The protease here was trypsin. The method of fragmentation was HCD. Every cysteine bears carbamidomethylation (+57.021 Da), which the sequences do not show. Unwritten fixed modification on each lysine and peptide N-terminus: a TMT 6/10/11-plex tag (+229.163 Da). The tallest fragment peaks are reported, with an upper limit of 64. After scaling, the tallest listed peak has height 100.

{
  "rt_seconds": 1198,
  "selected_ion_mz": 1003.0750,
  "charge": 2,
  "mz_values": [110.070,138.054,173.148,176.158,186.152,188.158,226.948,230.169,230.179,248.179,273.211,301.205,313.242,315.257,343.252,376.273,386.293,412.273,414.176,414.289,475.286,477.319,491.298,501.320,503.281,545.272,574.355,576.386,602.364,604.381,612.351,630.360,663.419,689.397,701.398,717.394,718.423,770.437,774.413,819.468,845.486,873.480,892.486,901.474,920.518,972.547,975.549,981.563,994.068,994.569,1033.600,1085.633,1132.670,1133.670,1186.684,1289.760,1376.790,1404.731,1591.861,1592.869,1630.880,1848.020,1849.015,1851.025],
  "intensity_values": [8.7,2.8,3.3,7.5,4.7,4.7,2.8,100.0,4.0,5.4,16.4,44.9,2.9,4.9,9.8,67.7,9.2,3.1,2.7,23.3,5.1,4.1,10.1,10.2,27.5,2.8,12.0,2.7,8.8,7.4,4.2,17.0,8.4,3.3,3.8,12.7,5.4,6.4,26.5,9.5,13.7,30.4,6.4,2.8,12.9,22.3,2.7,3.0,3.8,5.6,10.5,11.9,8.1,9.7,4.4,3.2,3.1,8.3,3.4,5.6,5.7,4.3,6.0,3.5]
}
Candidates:
#1 AISESGVVLTTNLDK, probability 99%
Chemical formula: C82[13C]8H155N19[15N]2O29 | Theoretical neutral mass: 2004.1509 Da | Mass error: -7.7 ppm | Intensity explained: 74% | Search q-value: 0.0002 | Order taken from the database: none
Explained peaks: 230.17 whole tag, 273.21 a(1), 301.21 b(1), 376.27 y(1), 386.29 a(2), 414.29 b(2), 491.30 y(2), 501.32 b(3), 602.36 a(4), 604.38 y(3), 612.35 b(4)-18, 630.36 b(4), 689.40 a(5), 701.40 y(4)-17, 717.39 b(5), 718.42 y(4), 774.41 b(6), 819.47 y(5), 845.49 a(7), 873.48 b(7), 920.52 y(6), 972.55 b(8), 994.07 precursor-18^2+, 994.57 precursor-17^2+, 1033.60 y(7), 1085.63 b(9), 1132.67 y(8), 1133.67 y(8) isotope, 1186.68 b(10), 1591.86 y(13), 1592.87 y(13) isotope